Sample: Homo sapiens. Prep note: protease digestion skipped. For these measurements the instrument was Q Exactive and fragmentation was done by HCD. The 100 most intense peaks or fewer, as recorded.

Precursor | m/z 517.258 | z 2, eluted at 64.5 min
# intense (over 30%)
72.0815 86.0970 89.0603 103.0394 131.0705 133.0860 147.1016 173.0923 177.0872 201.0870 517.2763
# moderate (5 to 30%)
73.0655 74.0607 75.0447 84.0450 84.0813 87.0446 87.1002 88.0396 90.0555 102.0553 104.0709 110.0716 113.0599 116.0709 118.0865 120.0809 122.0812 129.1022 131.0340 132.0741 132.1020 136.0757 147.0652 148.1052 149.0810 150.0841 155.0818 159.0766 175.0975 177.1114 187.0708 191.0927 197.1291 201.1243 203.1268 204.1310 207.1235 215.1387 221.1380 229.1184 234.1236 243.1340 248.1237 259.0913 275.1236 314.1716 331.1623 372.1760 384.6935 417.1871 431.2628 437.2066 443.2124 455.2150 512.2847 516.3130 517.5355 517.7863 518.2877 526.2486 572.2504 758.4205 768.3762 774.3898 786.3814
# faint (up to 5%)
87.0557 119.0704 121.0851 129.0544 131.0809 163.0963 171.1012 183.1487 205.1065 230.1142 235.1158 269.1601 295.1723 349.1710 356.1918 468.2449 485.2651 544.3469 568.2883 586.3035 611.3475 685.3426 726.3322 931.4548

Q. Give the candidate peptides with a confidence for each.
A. AEIEELTASA
Estimated confidence: 0.99

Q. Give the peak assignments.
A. 74.0607 T immonium, 84.0450 E-18 immonium, 86.0970 L/I immonium, 87.1002 L/I immonium M+1, 90.0555 y(1), 102.0553 E immonium, 159.0766 y(2)-18, 173.0923 a(2), 177.0872 y(2), 201.0870 b(2), 230.1142 y(3)-18, 248.1237 y(3), 314.1716 b(3), 331.1623 y(4)-18, 349.1710 y(4), 372.1760 int EIE, 443.2124 b(4), 572.2504 b(5), 685.3426 b(6), 768.3762 b(7)-18, 786.3814 b(7)

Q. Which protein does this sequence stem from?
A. PRELI domain containing protein 3B (PRELID3B, Q9Y3B1), residues 169 to 178.

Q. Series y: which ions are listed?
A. y1, y2, y3 and y4.